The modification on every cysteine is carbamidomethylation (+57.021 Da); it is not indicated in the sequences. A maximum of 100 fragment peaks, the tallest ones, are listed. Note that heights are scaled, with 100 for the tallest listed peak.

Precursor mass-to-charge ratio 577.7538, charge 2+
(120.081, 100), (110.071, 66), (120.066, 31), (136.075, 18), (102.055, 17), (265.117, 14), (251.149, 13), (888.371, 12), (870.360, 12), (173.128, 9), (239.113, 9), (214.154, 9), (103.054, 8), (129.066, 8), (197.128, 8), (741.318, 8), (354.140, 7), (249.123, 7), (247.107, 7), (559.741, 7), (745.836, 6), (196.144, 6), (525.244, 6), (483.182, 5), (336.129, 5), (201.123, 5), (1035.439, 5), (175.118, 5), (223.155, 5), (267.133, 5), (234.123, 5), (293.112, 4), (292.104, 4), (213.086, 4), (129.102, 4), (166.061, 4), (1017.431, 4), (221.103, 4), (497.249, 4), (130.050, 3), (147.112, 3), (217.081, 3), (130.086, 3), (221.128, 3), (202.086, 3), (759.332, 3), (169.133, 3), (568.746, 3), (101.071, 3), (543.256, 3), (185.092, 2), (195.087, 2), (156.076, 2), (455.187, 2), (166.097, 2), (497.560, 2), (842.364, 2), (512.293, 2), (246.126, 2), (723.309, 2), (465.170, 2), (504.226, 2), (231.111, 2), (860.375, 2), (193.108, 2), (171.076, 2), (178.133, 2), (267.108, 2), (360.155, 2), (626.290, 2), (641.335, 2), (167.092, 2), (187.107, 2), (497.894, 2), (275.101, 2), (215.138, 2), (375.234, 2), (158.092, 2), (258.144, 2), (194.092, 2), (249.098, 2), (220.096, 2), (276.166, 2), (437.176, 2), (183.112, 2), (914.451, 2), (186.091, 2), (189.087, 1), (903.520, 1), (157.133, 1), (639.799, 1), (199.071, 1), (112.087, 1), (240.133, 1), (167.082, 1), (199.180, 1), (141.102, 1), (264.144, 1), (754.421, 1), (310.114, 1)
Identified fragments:
y1 120.066
y2 267.133
b2 293.112
b4 543.256
b6 759.332
b7 888.371
b8 1035.439
y2-18 249.123
y8-18^2+ 504.226
b2-18 275.101
b4-18 525.244
b5-18 626.290
b6-18 741.318
b7-18 870.360
b8-18 1017.431
a1 102.055
a2 265.117
a7 860.375
parent-18^2+ 568.746
int TD-28 189.087
int TD-18 199.071
int TD 217.081
int HT-18 221.103
int IH-28 223.155
int HT 239.113
int IH 251.149
int HTD-18 336.129
int HTD 354.140
int HTDE 483.182
imm(H) 110.071
imm(F) 120.081
imm(Y) 136.075
ID: EYIHTDEFT (confidence 99%)
PTMs: none
Calculated monoisotopic mass: 1153.4928 Da
Error: +0.2 ppm
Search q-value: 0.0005
Protein match: Bm14735 (Bm14735, A0A0J9XRN6)
Residues: 87-95
Taxon: Brugia malayi
Observed mass: 1153.493 Da

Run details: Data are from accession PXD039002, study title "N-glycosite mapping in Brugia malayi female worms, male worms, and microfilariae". Material from Brugia malayi was analysed. Sample conditions: material: microfilariae; time: microfilariae; treatment: PNGase F deglycosylation in 18O water; extract: total tryptic peptides (no enrichment). Digestion was done with trypsin. The instrument was Q Exactive, and the fragmentation method was HCD.